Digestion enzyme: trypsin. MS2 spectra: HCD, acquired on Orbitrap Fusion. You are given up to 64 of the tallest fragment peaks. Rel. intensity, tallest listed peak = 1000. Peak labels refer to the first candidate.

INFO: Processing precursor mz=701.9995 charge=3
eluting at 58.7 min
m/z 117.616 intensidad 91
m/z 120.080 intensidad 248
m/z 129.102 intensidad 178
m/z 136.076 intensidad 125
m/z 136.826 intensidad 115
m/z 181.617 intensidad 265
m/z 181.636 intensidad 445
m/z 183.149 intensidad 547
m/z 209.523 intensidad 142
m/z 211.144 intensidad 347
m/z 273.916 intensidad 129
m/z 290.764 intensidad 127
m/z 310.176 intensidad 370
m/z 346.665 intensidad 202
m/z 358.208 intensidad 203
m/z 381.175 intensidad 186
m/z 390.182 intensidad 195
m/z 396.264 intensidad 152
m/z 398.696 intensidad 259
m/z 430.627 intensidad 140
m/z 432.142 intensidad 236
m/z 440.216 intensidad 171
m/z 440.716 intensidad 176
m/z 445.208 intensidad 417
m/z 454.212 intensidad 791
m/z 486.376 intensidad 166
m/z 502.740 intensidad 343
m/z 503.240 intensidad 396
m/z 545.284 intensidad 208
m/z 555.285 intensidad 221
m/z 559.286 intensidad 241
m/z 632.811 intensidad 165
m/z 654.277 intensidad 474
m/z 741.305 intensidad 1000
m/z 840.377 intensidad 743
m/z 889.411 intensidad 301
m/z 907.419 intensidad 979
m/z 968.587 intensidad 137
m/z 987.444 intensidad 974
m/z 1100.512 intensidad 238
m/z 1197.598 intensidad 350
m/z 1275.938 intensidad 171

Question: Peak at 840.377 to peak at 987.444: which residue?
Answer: Gap: 147.067 | Match: phenylalanine (F) | Residue mass: 147.068

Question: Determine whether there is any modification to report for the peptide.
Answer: No, none.

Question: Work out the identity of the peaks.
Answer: 310.18 is y2+ +YK | 654.28 is y6+ | 741.31 is y7+ +S | 840.38 is y8+ +V | 987.44 is y9+ +F | 1100.51 is y10+ +L | 1197.60 is y11+ +P | 346.67 is b6++ | 390.18 is b7++ +S | 907.42 is b8+ +Q | 454.21 is b8++ | 502.74 is b9++ +P | 559.29 is b10++ +L | 632.81 is b11++ +F | 381.18 is b7-H2O++ | 889.41 is b8-H2O+ | 445.21 is b8-H2O++ | 129.10 is a2+ | 183.15 is int. PL-CO | 211.14 is int. PL | 120.08 is imm F | 136.08 is imm Y | 503.24 is b9++ M+1

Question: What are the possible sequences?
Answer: GVHFHNSQPLFVSGGDDYK
ID confidence: 99%